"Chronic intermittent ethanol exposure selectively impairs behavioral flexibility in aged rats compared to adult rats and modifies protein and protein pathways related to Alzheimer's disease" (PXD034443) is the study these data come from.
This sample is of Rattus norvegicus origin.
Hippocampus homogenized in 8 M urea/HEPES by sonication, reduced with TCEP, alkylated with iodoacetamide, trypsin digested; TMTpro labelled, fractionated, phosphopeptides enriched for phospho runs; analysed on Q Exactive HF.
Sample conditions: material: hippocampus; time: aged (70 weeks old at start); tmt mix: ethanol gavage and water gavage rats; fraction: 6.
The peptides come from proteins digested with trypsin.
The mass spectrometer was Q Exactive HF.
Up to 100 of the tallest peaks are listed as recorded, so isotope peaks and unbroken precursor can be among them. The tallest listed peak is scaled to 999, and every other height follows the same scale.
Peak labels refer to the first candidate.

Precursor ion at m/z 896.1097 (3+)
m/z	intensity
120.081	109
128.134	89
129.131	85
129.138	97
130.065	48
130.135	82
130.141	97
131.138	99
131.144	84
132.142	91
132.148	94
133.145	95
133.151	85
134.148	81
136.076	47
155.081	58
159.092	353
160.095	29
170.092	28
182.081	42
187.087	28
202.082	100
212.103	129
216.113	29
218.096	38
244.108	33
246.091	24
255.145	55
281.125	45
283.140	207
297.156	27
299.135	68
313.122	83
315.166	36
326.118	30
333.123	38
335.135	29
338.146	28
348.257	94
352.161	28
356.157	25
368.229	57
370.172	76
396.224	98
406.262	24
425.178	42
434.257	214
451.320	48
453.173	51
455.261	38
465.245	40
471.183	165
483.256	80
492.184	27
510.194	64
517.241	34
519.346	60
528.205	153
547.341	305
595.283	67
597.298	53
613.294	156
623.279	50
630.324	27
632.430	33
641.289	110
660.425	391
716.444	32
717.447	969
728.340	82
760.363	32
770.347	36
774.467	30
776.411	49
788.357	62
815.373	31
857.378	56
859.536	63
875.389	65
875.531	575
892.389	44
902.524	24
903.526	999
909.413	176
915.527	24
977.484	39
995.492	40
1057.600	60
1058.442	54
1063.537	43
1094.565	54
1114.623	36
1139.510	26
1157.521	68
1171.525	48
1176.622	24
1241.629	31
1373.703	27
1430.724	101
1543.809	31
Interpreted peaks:
182.081 y1
313.122 y2
909.413 y9
434.257 b1
547.341 b2
660.425 b3
717.447 b4
903.526 b5
1057.600 b7
1114.623 b8
1373.703 b11
1430.724 b12
1543.809 b13
892.389 y9-NH3
406.262 a1
519.346 a2
632.430 a3
875.531 a5
155.081 internal PG
202.082 internal SN
212.103 internal PGG
216.113 internal GW-CO
218.096 internal NM-CO
244.108 internal GW
246.091 internal NM
283.140 internal PGGA
297.156 internal ISN-H2O
299.135 internal PGGS
315.166 internal ISN
333.123 internal SNM
356.157 internal PGGSG
396.224 internal PGGAI
471.183 internal PGGSGD
483.256 internal PGGAIS
120.081 imm F
136.076 imm Y
159.092 imm W
128.134 reporter
129.131 reporter
129.138 reporter
130.135 reporter
130.141 reporter
131.138 reporter
131.144 reporter
132.142 reporter
132.148 reporter
133.145 reporter
133.151 reporter
134.148 reporter
160.095 imm W isotope
Candidate: [+304.2071]-EIIGWPGGSGDGIFSPGGAISNMY
How sure: 0.99
Lower-ranked matches: none close
PTMs: a TMTpro tag on the N-terminus
Elemental formula: C115[13C]7H181N27[15N]2O37S
Calculated mass: 2685.3069 Da
Mass error: +0.1 ppm
Share of listed intensity explained: 73%
Bond coverage: 13 of 23
Source protein: Glutamate decarboxylase 2 (Gad2, Q05683)
Precursor neutral mass: 2685.307 Da
Peptide ends: one end was not made by the enzyme
Residues the ladder does not order: P6-G7, S9-D11, F14-S15, P16-N22